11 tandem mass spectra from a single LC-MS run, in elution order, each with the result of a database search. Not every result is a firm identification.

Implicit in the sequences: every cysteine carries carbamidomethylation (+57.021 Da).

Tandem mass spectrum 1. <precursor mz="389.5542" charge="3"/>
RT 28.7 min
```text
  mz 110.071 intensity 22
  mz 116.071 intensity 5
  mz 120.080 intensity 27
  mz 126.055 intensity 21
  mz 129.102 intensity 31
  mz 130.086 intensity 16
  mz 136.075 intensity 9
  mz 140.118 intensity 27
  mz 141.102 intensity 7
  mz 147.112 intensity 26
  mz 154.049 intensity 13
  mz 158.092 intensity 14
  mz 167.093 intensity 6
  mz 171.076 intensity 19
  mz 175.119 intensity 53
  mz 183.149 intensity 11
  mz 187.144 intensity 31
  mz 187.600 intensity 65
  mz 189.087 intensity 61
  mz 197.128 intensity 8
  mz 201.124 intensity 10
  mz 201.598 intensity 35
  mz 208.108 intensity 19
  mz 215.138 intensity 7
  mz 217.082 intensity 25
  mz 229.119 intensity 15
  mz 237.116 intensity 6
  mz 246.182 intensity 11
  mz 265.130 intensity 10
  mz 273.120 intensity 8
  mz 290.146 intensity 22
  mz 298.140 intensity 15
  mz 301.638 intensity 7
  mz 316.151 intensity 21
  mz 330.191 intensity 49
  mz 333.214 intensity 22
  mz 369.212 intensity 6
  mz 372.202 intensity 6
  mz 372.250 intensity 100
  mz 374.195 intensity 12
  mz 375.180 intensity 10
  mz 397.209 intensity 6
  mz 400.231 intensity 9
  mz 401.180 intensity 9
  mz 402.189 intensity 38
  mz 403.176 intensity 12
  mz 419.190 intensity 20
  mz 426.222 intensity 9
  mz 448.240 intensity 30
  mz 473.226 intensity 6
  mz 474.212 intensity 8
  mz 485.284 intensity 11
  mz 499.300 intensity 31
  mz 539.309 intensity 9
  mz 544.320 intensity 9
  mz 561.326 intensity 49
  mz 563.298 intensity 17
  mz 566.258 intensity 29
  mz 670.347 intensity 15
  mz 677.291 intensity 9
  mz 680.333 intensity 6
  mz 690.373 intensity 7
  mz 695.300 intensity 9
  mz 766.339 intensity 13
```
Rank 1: TGKPLMIHNR
Reliability: fairly confident
Alternative assignments: none
Explained intensity: 10% | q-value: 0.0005 | Taxon: Mycobacterium tuberculosis
Fragment assignments: 175.119 = y1; 110.071 = imm(H); 670.347 = y5; 158.092 = y1-17; 426.222 = y3; 539.309 = y4

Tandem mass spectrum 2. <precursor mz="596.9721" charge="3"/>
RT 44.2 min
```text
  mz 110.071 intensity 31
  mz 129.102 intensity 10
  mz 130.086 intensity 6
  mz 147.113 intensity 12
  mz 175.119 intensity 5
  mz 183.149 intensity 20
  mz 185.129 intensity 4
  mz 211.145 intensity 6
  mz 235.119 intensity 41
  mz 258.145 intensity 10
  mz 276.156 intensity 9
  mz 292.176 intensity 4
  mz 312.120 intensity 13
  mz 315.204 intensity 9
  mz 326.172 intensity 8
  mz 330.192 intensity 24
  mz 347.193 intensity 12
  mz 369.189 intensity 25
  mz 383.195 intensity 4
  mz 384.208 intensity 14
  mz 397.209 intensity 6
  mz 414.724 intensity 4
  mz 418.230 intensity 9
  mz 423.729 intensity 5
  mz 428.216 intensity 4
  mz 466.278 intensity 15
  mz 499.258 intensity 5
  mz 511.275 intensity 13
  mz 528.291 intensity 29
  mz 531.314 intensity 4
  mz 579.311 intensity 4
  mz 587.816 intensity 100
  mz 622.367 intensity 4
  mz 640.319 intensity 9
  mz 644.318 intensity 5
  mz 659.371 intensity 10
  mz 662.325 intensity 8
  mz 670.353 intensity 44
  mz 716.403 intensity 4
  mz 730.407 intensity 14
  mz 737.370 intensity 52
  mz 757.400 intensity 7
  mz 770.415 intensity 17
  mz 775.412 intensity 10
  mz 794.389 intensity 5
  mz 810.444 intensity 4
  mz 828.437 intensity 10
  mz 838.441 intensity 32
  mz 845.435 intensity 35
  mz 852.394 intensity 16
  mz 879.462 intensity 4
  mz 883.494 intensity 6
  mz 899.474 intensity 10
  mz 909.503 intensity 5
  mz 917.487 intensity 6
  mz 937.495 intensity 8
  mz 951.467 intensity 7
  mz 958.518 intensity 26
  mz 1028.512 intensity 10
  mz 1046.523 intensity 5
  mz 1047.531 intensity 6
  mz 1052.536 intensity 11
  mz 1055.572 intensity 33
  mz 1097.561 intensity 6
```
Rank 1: RPSTLDPAVDPEGAHAR
Reliability: confident
Alternative assignments: none
Explained intensity: 31% | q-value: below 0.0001 | Taxon: Mycobacterium tuberculosis
Fragment assignments: 737.370 = y7; 670.353 = b6; 838.441 = b8; 110.071 = imm(H); 369.189 = y7^2; 852.394 = y8; 384.208 = b7^2; 511.275 = y5; 1052.536 = b10; 640.319 = y6; 326.172 = internal LDP; 951.467 = y9; 397.209 = internal LDPA; 175.119 = y1; 810.444 = a8; 383.195 = internal DPAV
Another precursor seems to contribute: HPIDAGALAAEK, 2+, precursor 596.82. Ions: 147.113 = y1; 235.119 = b2; 276.156 = y2; 347.193 = y3; 418.230 = y4; 531.314 = y5; 659.371 = y7; 662.325 = b7; 730.407 = y8; 775.412 = b8; 845.435 = y9; 917.487 = b10; 958.518 = y10; 1046.523 = b11; 1055.572 = y11

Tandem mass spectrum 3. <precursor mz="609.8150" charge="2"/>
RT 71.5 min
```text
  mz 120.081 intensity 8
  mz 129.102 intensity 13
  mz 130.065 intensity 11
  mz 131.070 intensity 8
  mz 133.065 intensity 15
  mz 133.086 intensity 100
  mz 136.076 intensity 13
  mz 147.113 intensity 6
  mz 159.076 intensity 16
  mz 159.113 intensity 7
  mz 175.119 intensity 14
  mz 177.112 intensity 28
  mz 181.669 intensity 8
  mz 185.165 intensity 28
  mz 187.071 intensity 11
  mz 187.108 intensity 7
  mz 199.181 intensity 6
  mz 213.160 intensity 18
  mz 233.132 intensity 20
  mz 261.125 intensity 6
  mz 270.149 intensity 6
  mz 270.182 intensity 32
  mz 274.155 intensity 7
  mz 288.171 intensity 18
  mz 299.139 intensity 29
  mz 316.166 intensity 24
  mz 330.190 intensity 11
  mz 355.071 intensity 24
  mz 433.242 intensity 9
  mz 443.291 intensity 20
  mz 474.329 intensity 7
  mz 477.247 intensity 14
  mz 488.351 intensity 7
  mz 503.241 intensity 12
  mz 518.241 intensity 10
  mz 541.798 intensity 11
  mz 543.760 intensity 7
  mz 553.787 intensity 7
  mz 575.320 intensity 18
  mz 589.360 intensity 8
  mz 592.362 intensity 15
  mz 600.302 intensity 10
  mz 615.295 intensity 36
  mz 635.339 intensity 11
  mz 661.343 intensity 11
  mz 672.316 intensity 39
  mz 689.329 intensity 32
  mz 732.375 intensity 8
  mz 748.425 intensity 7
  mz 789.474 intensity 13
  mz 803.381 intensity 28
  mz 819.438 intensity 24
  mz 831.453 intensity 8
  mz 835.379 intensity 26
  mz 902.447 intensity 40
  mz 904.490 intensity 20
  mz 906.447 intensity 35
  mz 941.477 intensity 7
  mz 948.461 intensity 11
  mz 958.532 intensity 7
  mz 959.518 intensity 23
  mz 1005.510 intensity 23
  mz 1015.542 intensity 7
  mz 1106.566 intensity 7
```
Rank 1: DAQDTVDTLIK
Reliability: fairly confident
Alternative assignments: none
Explained intensity: 9% | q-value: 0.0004 | Taxon: Mycobacterium tuberculosis
Fragment assignments: 904.490 = y8; 159.076 = a2; 789.474 = y7; 129.102 = y1-18; 187.071 = b2; 589.360 = y5; 1015.542 = y9-17; 474.329 = y4; 147.113 = y1
Another precursor seems to contribute: VLVSSAGTAWAR, 2+, precursor 609.34. Ions: 175.119 = y1; 213.160 = b2; 661.343 = y6; 732.375 = y7; 906.447 = y9; 1005.510 = y10

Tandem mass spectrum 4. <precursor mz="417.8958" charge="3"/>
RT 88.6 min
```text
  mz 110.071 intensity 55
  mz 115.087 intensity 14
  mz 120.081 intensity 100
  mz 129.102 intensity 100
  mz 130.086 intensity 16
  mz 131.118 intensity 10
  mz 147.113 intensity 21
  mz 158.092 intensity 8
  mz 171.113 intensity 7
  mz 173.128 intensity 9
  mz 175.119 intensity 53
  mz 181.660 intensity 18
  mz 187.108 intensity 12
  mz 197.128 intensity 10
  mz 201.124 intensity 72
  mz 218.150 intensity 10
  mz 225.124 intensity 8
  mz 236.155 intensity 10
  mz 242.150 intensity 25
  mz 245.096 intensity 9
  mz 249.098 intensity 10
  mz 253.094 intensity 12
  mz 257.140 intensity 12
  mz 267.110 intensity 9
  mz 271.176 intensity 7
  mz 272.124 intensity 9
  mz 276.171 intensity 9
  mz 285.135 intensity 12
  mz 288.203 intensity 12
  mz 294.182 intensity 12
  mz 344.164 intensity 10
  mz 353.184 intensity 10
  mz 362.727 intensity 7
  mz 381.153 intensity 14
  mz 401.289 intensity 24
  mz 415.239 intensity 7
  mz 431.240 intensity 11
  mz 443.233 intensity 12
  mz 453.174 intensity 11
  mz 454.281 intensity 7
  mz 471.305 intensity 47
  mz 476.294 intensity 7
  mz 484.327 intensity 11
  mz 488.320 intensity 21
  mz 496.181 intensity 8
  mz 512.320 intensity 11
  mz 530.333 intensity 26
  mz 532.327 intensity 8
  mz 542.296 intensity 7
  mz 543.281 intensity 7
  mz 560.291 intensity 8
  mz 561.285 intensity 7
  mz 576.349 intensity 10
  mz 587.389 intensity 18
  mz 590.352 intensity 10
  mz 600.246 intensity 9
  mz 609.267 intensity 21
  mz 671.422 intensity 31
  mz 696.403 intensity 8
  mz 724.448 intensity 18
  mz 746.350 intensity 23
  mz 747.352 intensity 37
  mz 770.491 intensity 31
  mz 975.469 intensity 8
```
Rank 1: LDHQDIELLR
Reliability: confident
Alternative assignments: none
Explained intensity: 27% | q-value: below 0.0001 | Taxon: Mycobacterium tuberculosis
Fragment assignments: 201.124 = a2; 110.071 = imm(H); 175.119 = y1; 530.333 = y4; 401.289 = y3; 609.267 = b5; 381.153 = internal DHQ; 288.203 = y2; 512.320 = y4-18; 496.181 = internal DHQD; 158.092 = y1-17; 271.176 = y2-17; 561.285 = y9-17^2

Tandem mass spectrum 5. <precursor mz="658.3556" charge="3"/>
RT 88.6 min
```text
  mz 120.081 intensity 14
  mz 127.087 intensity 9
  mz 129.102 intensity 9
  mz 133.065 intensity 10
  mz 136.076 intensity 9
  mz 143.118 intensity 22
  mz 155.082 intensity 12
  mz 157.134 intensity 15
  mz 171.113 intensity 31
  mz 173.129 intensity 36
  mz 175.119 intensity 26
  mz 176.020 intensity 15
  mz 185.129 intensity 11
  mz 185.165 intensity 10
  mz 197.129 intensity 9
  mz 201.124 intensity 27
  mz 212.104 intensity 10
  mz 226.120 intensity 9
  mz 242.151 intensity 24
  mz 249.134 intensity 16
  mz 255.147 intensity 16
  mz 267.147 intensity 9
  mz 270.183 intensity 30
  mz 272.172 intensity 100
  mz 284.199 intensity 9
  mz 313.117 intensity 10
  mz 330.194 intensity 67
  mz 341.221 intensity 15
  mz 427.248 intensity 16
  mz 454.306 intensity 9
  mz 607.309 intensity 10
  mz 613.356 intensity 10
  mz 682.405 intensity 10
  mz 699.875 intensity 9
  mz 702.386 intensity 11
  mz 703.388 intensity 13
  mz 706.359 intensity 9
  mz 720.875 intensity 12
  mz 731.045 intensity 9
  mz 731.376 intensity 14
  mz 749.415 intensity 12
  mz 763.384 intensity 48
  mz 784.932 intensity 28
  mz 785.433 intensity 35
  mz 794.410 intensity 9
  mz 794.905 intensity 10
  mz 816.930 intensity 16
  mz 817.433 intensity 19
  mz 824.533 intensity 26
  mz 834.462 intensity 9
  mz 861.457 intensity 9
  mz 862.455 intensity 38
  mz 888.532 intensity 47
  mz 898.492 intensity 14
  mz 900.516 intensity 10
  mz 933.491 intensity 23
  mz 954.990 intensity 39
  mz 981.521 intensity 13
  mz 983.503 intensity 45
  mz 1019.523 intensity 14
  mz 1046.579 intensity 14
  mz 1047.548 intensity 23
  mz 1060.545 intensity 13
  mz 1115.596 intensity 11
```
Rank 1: LGAVAVVM[+15.9949]RPDTDLSASVR
Reliability: fairly confident
Alternative assignments: none
Explained intensity: 18% | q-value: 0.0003 | Taxon: Mycobacterium tuberculosis
Fragment assignments: 785.433 = y15-64^2 13C; 171.113 = b2; 784.932 = y15-64^2; 175.119 = y1; 242.151 = b3; 143.118 = a2; 817.433 = y15^2 13C; 816.930 = y15^2; 341.221 = b4; 1060.545 = y10
Another precursor seems to contribute: AVVIAVGGVYDPR, 2+, precursor 658.37. Ions: 270.183 = b3; 272.172 = y2; 454.306 = b5; 706.359 = y6; 763.384 = y7; 933.491 = y9

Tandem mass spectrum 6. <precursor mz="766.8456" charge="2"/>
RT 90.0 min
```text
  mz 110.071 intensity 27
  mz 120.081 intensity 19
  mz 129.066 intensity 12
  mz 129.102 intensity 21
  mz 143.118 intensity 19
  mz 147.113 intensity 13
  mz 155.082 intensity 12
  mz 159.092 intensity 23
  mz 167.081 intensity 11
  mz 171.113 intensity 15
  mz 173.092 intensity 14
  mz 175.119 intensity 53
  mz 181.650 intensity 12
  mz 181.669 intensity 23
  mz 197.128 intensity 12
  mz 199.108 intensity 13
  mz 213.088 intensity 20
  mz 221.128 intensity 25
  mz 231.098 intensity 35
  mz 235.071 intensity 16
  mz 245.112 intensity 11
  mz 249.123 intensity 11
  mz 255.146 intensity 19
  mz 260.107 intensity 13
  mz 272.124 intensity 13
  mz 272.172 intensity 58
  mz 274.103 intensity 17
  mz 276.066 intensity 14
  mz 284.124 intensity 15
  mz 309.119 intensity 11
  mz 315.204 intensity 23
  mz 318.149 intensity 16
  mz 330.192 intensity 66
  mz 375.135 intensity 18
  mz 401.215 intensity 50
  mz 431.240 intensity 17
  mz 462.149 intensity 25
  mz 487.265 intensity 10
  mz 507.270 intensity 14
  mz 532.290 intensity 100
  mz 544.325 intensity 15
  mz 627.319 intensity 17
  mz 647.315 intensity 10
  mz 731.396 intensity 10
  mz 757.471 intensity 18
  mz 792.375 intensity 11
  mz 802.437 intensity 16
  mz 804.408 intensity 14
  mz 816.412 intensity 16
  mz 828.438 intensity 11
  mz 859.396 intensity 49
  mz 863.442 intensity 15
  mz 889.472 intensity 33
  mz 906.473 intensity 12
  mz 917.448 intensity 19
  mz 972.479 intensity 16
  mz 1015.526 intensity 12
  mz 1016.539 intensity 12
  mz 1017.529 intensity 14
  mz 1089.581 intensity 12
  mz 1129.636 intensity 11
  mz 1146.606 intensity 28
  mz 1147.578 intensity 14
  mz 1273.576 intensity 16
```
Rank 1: VCDWLPDDPYPR
Reliability: confident
Alternative assignments: none
Explained intensity: 29% | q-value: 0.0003 | Taxon: Mycobacterium tuberculosis
Fragment assignments: 532.290 = y4; 272.172 = y2; 175.119 = y1; 859.396 = y7; 159.092 = imm(W); 255.146 = y2-17; 375.135 = b3; 1273.576 = y10; 972.479 = y8; 260.107 = b2; 647.315 = y5

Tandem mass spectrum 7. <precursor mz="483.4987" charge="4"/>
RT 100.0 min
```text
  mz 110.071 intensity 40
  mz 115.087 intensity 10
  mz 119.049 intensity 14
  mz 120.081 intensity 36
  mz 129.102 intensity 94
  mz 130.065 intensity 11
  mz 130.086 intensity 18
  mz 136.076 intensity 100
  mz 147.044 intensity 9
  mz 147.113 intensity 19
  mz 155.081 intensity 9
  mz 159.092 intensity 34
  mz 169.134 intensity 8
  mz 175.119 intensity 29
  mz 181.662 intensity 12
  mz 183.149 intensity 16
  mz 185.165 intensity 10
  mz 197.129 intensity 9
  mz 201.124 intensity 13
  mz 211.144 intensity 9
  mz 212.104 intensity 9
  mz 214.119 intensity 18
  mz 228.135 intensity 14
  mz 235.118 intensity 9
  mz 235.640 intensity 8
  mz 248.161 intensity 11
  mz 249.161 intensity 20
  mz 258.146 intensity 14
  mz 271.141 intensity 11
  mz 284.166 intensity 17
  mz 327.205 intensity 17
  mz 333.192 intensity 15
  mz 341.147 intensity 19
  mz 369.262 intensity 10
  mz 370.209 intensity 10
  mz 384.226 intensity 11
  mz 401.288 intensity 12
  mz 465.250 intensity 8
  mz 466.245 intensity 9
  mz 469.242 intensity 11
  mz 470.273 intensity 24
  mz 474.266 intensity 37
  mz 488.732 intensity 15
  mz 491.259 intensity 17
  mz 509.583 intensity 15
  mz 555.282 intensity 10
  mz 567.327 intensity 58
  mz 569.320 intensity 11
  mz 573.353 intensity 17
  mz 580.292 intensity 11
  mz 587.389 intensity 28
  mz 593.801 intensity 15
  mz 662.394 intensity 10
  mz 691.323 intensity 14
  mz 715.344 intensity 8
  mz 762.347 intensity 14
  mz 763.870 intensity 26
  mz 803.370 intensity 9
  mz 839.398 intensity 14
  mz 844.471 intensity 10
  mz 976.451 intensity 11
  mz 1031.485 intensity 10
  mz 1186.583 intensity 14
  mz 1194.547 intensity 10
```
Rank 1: YIKPGGEPIHDVEYWK
Reliability: fairly confident
Alternative assignments: none
Explained intensity: 43% | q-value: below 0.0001 | Taxon: Mycobacterium tuberculosis
Fragment assignments: 136.076 = imm(Y); 129.102 = y1-18; 110.071 = imm(H); 159.092 = imm(W); 763.870 = y13^2; 249.161 = a2; 147.113 = y1; 341.147 = internal PGGE; 130.086 = y1-17; 509.583 = y13^3; 593.801 = y9^2; 488.732 = y7^2; 333.192 = y2; 1186.583 = y9; 839.398 = y6; 976.451 = y7; 212.104 = internal PGG; 715.344 = y12^2; 465.250 = internal IHDV

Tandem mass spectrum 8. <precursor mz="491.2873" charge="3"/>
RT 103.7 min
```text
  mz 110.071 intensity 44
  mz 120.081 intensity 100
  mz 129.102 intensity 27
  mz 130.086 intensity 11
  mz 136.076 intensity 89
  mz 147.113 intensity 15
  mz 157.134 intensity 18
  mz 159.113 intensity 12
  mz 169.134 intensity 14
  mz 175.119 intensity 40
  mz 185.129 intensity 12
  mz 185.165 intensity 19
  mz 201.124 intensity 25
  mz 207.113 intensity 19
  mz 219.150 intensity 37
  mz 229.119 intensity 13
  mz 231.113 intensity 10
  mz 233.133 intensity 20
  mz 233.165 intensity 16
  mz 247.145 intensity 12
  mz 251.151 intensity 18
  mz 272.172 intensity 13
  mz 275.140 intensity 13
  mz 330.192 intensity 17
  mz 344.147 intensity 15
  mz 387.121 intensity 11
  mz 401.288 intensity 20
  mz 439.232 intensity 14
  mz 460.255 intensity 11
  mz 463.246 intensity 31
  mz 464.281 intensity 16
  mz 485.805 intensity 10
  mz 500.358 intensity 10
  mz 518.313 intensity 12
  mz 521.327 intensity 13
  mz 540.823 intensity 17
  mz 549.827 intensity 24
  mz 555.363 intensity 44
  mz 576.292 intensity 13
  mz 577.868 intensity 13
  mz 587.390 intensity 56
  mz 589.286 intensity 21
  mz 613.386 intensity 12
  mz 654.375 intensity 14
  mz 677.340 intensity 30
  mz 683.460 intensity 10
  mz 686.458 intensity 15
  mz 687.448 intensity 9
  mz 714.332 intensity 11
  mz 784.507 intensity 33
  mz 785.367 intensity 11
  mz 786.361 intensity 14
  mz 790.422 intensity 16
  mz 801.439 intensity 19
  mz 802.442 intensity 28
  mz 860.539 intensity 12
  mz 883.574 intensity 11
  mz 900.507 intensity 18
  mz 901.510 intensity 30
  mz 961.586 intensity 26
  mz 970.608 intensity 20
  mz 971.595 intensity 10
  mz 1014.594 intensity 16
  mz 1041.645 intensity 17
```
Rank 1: M[+15.9949]LLHTIVRPTFK
Reliability: fairly confident
Alternative assignments: none
Explained intensity: 23% | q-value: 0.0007 | Taxon: Mycobacterium tuberculosis
Fragment assignments: 120.081 = imm(F); 110.071 = imm(H); 129.102 = y1-18; 961.586 = y8; 549.827 = y9^2; 233.133 = a2; 540.823 = y9-18^2; 147.113 = y1; 654.375 = b11-18^2; 860.539 = y7; 130.086 = y1-17
Another precursor seems to contribute: VFALASVTKPLVAR, 3+, precursor 491.31. Ions: 175.119 = y1; 247.145 = b2; 555.363 = y5; 683.460 = y6; 784.507 = y7; 883.574 = y8; 970.608 = y9; 1014.594 = b10; 1041.645 = y10

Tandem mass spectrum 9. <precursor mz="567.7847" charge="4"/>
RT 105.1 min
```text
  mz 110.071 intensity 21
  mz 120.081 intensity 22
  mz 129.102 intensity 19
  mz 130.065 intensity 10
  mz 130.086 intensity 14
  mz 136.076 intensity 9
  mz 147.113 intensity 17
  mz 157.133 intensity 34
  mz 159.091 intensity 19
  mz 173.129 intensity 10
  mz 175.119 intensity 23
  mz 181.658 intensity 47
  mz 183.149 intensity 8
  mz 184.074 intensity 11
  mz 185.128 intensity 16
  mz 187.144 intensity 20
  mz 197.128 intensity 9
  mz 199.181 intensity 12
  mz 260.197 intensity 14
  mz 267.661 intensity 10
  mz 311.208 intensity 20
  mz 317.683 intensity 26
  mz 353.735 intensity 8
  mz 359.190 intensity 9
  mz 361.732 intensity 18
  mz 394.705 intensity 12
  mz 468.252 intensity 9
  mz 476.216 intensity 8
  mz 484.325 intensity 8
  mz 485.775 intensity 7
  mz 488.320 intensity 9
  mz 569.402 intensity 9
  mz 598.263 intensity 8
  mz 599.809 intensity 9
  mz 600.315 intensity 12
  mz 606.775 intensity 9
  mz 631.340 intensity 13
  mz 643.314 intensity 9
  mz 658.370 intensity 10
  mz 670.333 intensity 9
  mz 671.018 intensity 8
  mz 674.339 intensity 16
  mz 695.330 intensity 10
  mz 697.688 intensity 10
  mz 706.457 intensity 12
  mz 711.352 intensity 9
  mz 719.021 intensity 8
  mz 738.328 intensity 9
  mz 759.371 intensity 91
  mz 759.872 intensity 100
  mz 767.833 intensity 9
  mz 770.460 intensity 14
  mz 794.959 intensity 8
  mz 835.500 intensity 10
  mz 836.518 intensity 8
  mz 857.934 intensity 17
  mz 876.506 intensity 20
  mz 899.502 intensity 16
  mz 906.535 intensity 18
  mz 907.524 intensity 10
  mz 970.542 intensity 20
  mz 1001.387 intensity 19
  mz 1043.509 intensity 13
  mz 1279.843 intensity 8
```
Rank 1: IASAM[+15.9949]AHDEGWLAEHM[+15.9949]LILK
Reliability: fairly confident
Alternative assignments: none
Explained intensity: 27% | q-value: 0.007 | Taxon: Mycobacterium tuberculosis
Fragment assignments: 157.133 = a2; 110.071 = imm(H); 970.542 = y8; 187.144 = y3^2; 129.102 = y1-18; 159.091 = imm(W); 147.113 = y1; 185.128 = b2; 899.502 = y7; 770.460 = y6; 260.197 = y2; 130.086 = y1-17; 706.457 = y6-64; 695.330 = y18^3; 835.500 = y7-64; 569.402 = y5-64; 719.021 = y19^3; 485.775 = y8^2

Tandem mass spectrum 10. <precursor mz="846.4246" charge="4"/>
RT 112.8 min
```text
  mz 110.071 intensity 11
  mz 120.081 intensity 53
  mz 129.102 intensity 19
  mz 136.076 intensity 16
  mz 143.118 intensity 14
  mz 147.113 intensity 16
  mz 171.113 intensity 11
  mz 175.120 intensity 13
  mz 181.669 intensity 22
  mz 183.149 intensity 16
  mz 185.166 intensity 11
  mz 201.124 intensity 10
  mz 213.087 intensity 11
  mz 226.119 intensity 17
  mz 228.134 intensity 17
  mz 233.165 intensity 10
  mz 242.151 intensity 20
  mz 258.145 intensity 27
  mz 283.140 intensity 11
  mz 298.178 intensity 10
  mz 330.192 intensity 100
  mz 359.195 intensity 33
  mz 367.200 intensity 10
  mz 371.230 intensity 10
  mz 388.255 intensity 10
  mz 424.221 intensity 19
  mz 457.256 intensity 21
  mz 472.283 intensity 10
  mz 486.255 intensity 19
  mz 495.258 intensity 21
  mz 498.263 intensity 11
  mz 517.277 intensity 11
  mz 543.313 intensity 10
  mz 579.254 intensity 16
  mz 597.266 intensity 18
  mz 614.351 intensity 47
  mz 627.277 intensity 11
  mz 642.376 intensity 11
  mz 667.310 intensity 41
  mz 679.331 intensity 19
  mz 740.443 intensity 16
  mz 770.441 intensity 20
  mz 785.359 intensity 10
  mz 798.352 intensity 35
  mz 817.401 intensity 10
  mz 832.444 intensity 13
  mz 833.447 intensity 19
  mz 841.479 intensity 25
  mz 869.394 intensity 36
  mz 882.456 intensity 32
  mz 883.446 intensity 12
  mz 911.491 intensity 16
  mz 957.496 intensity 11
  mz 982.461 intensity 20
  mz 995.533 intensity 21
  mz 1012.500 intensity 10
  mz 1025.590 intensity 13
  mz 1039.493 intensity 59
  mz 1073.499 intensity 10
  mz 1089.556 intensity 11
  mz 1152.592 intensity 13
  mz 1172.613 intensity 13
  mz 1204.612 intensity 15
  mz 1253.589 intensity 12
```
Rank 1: FLDDSVPLSSGSFGDATGFTVQDGQLVVALPDK
Reliability: tentative
Alternative assignments: none
Fragment assignments: 120.081 = imm(F); 359.195 = y3; 129.102 = y1-18; 147.113 = y1; 1152.592 = y23-18^2; 1089.556 = y21^2; 642.376 = y6; 233.165 = a2; 472.283 = y4; 543.313 = y5; 371.230 = y7^2

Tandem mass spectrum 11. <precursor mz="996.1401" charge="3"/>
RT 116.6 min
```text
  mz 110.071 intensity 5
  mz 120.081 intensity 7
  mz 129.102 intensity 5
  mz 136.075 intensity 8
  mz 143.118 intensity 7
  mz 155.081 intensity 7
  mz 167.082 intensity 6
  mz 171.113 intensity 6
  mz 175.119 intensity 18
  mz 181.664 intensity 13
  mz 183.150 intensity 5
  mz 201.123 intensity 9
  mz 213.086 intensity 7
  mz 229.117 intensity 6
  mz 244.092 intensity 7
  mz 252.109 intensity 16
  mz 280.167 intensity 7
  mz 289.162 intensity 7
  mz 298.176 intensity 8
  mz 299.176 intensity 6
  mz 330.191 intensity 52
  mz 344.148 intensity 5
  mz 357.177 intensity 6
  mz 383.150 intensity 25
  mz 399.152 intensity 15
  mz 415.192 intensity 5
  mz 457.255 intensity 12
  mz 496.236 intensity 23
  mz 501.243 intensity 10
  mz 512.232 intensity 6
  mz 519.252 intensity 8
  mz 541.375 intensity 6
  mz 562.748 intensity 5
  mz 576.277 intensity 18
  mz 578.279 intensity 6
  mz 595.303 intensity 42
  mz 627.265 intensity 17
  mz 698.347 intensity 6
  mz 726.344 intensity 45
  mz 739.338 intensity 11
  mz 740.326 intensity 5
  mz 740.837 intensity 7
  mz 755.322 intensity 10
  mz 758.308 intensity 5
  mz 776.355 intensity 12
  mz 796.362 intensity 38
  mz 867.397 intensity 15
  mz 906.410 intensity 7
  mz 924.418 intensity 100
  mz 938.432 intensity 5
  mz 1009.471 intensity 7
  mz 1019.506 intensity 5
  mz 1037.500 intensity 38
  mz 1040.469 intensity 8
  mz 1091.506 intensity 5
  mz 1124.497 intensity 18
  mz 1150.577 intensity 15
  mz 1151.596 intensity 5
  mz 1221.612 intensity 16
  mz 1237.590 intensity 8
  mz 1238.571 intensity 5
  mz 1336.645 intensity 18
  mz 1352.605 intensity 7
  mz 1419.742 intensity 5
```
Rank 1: NHMIVMPDADLDQAVDALIGAGYGSAGER
Reliability: confident
Alternative assignments: none
Explained intensity: 78% | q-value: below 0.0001 | Taxon: Mycobacterium tuberculosis
Fragment assignments: 924.418 = y10; 726.344 = b6; 595.303 = b5; 796.362 = y8; 1037.500 = y11; 383.150 = b3; 496.236 = b4; 576.277 = y6; 1124.497 = b10; 175.119 = y1; 1336.645 = y14; 627.265 = internal PDADLD; 252.109 = b2; 1221.612 = y13; 867.397 = y9; 1150.577 = y12; 399.152 = internal PDAD; 776.355 = b14^2; 739.338 = y7; 501.243 = y5-18; 201.123 = internal DL-28; 136.075 = imm(Y); 1237.590 = b11; 519.252 = y5; 740.837 = b13^2; 213.086 = internal PD; 1009.471 = b9; 244.092 = internal DQ; 1352.605 = b12; 906.410 = y10-18; 143.118 = internal AV-28; 229.117 = internal DL; 357.177 = internal LDQ; 171.113 = internal AV; 698.347 = a6; 578.279 = b5-17; 512.232 = internal PDADL; 562.748 = b10^2; 1019.506 = y11-18; 344.148 = internal DLD; 938.432 = b8; 110.071 = imm(H); 415.192 = y4-17

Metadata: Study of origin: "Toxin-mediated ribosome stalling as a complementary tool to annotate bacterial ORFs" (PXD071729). This sample is of Mycobacterium tuberculosis H37Rv origin. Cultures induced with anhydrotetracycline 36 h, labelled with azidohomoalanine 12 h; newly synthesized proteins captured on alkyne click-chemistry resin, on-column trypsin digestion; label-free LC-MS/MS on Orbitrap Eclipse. Digestion protease: trypsin. The spectra were recorded on Orbitrap Eclipse.